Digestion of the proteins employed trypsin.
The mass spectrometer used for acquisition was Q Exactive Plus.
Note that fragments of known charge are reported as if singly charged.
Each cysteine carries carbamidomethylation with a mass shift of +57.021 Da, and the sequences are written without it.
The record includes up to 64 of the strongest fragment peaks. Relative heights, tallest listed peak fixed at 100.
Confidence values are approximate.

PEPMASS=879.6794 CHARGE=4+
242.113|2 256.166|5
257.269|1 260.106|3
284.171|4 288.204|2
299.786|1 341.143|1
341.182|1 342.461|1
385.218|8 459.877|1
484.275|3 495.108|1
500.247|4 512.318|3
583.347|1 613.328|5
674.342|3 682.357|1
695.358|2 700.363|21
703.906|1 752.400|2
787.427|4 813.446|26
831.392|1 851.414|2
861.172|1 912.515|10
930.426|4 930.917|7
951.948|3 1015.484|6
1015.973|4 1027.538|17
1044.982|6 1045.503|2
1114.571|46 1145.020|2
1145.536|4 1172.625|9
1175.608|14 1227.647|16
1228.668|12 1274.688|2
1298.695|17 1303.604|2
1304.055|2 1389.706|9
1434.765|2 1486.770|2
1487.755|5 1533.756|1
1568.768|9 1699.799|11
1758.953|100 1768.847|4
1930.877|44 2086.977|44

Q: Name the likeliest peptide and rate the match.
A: VGIKNPESVADHSYAMCAVGMALSDVLSLDTHK [near certain, 99%]

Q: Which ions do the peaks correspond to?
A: 242.113 = y4-NH3++, 260.106 = internal-GMA, 284.171 = y2, 341.143 = internal-NPE, 385.218 = y3, 500.247 = y4, 512.318 = b5, 613.328 = y5, 682.357 = y6-H2O, 700.363 = y6, 813.446 = y7, 912.515 = y8, 930.426 = b17++, 1015.484 = b19++, 1027.538 = y9, 1114.571 = y10, 1145.020 = b22++, 1227.647 = y11, 1298.695 = y12, 1486.770 = y14, 1568.768 = b15, 1699.799 = b16, 1930.877 = b18, 2086.977 = b20

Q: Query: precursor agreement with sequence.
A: The calculated m/z is 879.6796, so the error is -0.3 ppm.